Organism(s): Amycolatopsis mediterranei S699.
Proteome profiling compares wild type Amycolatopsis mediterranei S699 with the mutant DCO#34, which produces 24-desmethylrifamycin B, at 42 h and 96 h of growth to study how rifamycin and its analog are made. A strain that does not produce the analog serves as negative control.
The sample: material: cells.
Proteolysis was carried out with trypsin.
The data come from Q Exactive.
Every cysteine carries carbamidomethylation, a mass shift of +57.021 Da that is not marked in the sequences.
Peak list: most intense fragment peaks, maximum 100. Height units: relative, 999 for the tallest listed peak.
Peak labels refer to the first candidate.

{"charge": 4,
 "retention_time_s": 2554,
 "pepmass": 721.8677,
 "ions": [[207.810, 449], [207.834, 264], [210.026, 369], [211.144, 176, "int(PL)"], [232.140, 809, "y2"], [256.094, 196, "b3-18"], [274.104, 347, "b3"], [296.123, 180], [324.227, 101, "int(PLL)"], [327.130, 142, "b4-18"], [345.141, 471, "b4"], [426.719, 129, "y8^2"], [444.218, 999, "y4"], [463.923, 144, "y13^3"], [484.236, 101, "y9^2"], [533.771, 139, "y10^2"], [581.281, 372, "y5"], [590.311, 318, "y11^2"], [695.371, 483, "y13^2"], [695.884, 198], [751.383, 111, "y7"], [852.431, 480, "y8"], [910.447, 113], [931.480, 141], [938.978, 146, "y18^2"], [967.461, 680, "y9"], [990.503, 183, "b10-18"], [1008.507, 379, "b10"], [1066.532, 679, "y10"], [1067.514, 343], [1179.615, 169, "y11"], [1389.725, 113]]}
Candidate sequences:
  GSEAVVLHSQPSESSPLLVDTGLHPDGR 0.90
Chemical formula: C123H198N36O44
Matched intensity: 78%
Bonds covered: 12 of 27
Source protein: N-acetylmuramoyl-L-alanine amidase (RAM_03850, A0A9R0NRJ0)
Residues: 444-471
Organism: Amycolatopsis mediterranei
Measured neutral mass: 2883.442 Da
Stretches of unproven order: G1-E3, V5-Q10, P11-S15, P16-L17, G22-L23, P25-D26, G27-R28